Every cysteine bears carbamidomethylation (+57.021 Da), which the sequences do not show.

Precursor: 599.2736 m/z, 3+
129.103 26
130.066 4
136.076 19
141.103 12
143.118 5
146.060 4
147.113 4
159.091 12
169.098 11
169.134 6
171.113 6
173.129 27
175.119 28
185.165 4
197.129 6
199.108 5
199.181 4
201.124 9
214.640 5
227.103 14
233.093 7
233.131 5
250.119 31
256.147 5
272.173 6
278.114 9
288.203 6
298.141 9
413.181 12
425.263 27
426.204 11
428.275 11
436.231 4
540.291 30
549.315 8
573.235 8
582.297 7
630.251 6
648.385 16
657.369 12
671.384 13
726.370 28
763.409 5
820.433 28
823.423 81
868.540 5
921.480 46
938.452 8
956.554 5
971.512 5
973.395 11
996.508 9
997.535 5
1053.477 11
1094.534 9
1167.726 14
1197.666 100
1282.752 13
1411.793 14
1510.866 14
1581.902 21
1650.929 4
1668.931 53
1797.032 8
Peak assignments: 823.423 = y6, 540.291 = y4, 726.370 = y5, 175.119 = y1, 425.263 = y3, 141.103 = a2, 159.091 = imm W, 1053.477 = y8, 169.098 = b2, 426.204 = b4, 973.395 = b9, 298.141 = b3, 938.452 = y7, 573.235 = b5, 630.251 = b6, 288.203 = y2
Best hit: PAEQM(+15.99)GLDDPWDHLR, 99%
Explained intensity: 31%
Backbone bonds with an ion: 13 of 14
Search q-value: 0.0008
From protein: Decarbamoylnovobiocin carbamoyltransferase (novN, A0ABY3YVV6)
Neutral mass: 1794.799 Da
Stretches of unproven order: P1-A2

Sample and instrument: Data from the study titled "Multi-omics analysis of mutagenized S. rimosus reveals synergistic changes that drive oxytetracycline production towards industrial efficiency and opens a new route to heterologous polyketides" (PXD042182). The sample was obtained from Streptomyces rimosus subsp. rimosus. The sample: material: cells. Proteolytic enzyme: trypsin. The peptides were measured on Q Exactive HF. Fragment peaks have been charge-reduced to 1+ wherever their charge could be determined.